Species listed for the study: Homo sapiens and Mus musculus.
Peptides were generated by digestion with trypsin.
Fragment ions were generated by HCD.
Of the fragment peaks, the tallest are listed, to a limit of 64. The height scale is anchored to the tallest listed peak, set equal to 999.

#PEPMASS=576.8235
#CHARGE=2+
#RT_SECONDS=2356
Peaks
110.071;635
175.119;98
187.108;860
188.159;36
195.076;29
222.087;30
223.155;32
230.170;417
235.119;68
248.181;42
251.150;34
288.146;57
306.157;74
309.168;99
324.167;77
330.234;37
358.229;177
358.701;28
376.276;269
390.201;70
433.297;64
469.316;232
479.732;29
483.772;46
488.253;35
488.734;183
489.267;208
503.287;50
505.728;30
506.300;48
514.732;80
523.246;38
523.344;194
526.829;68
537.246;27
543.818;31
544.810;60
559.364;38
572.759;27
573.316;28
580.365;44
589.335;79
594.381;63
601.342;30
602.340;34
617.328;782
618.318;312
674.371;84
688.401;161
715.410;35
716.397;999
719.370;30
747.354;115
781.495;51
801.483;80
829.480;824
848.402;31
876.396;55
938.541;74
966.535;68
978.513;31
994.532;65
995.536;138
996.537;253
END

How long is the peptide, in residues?
Residues: 8.

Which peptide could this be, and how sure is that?
- (tmt)-QMQVLHPA [high, 98%]

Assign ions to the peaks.
Imm-H 110.071, y2 187.108, int. LH-CO 223.155, tag ion 230.170, int. HP 235.119, int. LH 251.150, y3-H2O 306.157, y3 324.167, a1 330.234, b1 358.229, b6(2+) 483.772, b2 489.267, a3 589.335, b3 617.328, a4 688.401, b4 716.397, a5 801.483, b5 829.480, a6 938.541, b6 966.535

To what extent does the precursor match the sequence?
Since the calculated m/z is 576.8235, the error works out to 0.0 ppm.